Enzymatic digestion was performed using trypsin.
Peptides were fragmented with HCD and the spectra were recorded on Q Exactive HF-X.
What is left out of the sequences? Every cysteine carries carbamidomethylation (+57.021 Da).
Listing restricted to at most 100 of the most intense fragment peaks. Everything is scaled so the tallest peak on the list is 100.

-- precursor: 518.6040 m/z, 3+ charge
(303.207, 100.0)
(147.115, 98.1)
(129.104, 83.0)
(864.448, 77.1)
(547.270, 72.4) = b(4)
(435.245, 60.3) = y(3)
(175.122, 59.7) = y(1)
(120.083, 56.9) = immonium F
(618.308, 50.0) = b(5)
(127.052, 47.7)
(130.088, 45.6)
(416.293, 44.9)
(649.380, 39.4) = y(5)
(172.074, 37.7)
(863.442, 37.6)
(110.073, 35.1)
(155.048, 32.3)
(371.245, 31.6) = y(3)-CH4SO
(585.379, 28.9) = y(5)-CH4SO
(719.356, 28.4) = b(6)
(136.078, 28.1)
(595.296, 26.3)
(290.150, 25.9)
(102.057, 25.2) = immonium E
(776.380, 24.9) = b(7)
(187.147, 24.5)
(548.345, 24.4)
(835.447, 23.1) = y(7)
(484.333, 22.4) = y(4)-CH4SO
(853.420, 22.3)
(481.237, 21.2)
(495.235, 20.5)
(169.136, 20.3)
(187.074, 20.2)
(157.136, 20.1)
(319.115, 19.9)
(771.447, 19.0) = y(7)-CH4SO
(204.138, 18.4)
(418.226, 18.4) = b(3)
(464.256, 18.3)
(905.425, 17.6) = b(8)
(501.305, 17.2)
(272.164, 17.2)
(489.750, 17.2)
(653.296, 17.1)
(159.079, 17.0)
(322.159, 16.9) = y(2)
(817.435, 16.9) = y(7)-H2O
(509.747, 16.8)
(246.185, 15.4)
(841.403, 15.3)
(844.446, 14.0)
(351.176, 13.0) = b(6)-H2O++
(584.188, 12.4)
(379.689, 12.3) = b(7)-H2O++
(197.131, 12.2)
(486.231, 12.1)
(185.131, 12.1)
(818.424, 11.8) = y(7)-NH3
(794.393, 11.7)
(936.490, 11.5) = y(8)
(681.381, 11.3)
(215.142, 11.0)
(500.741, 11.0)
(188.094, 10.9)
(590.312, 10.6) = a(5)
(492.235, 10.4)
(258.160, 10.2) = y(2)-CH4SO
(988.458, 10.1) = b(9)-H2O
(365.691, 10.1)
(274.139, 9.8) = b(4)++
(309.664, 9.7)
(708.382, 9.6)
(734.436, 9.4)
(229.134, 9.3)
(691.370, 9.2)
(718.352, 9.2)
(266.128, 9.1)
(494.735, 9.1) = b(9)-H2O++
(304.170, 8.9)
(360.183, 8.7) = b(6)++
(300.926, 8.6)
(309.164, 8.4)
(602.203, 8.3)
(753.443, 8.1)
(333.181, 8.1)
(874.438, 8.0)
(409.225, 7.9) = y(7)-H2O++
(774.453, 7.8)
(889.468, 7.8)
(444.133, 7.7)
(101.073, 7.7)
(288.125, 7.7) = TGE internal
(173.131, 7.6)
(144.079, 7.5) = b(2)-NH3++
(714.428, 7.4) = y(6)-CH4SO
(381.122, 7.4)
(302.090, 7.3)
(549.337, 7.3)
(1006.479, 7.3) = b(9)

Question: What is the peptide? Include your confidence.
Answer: RFNEATGETLLM(+15.99)R, 0.99
Looks chimeric with: QRIPEGYIMTSTR, charge 3, m/z 517.94; its peaks: 464.26 -> y(4), 595.30 -> y(5), 681.38 -> b(6), 708.38 -> y(6), 844.45 -> b(7)